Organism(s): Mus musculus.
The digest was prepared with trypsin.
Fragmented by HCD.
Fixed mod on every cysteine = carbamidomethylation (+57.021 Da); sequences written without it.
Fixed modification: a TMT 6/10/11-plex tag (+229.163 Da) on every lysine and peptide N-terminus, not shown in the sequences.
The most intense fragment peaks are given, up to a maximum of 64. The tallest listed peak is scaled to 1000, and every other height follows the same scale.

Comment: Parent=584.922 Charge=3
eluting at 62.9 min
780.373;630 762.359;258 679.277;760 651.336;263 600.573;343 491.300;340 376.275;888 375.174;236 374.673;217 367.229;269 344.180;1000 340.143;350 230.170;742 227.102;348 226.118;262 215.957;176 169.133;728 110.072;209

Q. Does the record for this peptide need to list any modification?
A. Yes, it bears phosphorylation on Y2 and phosphorylation on S3.

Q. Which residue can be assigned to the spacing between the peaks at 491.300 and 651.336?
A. The difference is 160.036, which corresponds to cysteine (C) with carbamidomethylation, residue mass 160.031.

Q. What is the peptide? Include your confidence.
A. {"HY(ph)S(ph)PVECDK": "99%"}

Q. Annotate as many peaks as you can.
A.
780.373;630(y4+) 762.359;258(y4-H2O+) 679.277;760(b3-H3PO4+) 651.336;263(y3+) 600.573;343(unassigned) 491.300;340(y2+) 376.275;888(y1+) 375.174;236(unassigned) 374.673;217(unassigned) 367.229;269(b1+) 344.180;1000(unassigned) 340.143;350(b3-H3PO4++) 230.170;742(cleaved tag) 227.102;348(unassigned) 226.118;262(unassigned) 215.957;176(unassigned) 169.133;728(unassigned) 110.072;209(Imm-H)

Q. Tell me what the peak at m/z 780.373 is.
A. The signal at m/z 780.373 is annotated y4+: the last 4 residues (ECDK), charge 1+.

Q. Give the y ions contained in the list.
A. y1, y2, y3 and y4.

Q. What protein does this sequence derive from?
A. Disks large homolog 2 (Dlg2, Q91XM9), residues 363 to 371.